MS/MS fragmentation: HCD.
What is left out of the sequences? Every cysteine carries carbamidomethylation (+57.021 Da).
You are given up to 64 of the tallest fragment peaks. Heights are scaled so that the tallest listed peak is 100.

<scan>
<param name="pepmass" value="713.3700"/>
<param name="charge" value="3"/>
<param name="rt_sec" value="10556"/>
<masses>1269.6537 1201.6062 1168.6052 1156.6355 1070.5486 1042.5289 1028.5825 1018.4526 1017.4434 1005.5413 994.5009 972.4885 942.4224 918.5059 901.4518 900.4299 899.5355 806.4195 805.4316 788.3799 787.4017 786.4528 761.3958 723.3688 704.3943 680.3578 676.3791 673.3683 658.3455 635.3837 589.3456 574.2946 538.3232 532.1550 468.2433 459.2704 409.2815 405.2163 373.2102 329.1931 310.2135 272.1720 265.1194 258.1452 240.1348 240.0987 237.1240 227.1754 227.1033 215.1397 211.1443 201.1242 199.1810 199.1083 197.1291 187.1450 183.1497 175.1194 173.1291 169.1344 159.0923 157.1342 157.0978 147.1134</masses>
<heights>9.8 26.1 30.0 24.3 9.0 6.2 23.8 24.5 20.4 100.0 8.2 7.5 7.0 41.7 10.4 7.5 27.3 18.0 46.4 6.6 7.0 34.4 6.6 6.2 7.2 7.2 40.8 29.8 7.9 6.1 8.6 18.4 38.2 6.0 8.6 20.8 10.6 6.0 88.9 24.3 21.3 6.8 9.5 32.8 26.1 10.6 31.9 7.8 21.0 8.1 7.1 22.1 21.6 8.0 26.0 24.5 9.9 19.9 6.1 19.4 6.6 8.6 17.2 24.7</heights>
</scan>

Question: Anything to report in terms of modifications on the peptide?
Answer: Modifications to report: none.

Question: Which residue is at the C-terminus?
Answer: That is arginine (R).

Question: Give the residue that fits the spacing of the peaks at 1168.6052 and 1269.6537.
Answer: The two peaks differ by 101.0485; this matches threonine (T), residue mass 101.0477.

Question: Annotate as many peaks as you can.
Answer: 175.1194 y1, 201.1242 a2, 240.1348 internal-GVT-H2O, 258.1452 internal-GVT, 272.1720 y2, 329.1931 y3, 405.2163 internal-SFLG, 589.3456 y5, 658.3455 b12-H2O^2, 676.3791 y6, 723.3688 b13-NH3^2, 787.4017 y7-H2O, 805.4316 y7, 918.5059 y8, 1005.5413 y9, 1168.6052 y10, 1269.6537 y11

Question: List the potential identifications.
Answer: EVEQVKGVTYSLESFLGPR, probability 90%

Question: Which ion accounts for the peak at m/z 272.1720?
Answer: It is y2 at m/z 272.1720: the last 2 residues (PR), charge 1+.